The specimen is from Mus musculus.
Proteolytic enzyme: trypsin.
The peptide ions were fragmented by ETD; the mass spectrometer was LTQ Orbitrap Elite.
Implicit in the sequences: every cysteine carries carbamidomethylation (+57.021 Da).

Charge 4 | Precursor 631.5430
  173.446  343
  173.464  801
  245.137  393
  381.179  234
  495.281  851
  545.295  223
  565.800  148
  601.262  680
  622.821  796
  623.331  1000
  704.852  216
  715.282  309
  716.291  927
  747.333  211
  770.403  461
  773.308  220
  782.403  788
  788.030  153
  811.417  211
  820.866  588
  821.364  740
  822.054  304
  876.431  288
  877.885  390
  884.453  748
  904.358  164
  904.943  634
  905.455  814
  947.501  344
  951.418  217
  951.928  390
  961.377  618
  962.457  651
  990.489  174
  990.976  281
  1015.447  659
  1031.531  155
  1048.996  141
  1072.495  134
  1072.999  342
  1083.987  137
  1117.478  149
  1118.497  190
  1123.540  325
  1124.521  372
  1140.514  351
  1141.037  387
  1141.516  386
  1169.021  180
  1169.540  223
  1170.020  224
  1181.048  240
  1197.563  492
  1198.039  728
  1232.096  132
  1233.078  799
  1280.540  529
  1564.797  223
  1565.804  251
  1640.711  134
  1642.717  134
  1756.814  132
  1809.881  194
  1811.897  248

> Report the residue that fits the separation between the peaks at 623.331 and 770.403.
The gap is 147.072, which matches phenylalanine (F), residue mass 147.068.

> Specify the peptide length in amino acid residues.
The peptide has 22 residues.

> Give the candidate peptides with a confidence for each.
FDTYGDGMGRYNVFNFQHIGGK
Conf.: 99%

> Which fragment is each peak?
245.137 → z3 +GGK
495.281 → z5 +HI
623.331 → z6 +Q
770.403 → z7 +F
884.453 → z8 +N
1031.531 → z9 +F
565.800 → z10^2 +V
622.821 → z11^2 +N
782.403 → z13^2 +RY
876.431 → z15^2 +MG
904.943 → z16^2 +G
962.457 → z17^2 +D
990.976 → z18^2 +G
1072.495 → z19^2 +Y
381.179 → c3 +FDT
601.262 → c5 +YG
716.291 → c6 +D
773.308 → c7 +G
904.358 → c8 +M
961.377 → c9 +G
1117.478 → c10 +R
1280.540 → c11 +Y
747.333 → c13^2 +NV
1640.711 → c14 +F
820.866 → c14^2
877.885 → c15^2 +N
951.418 → c16^2 +F
1015.447 → c17^2 +Q
1083.987 → c18^2 +H
1140.514 → c19^2 +I
1169.021 → c20^2 +G
1197.563 → c21^2 +G
1564.797 → z13+H
1809.881 → z16+H
715.282 → c6-H
821.364 → c14^2+i
951.928 → c16^2+i
1565.804 → z13+H+i

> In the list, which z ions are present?
z3, z5, z6, z7, z8, z9, z10, z11, z13, z15, z16, z17, z18 and z19.

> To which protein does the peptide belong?
Metabotropic glutamate receptor 3 (Grm3, Q9QYS2), residues 456 to 477.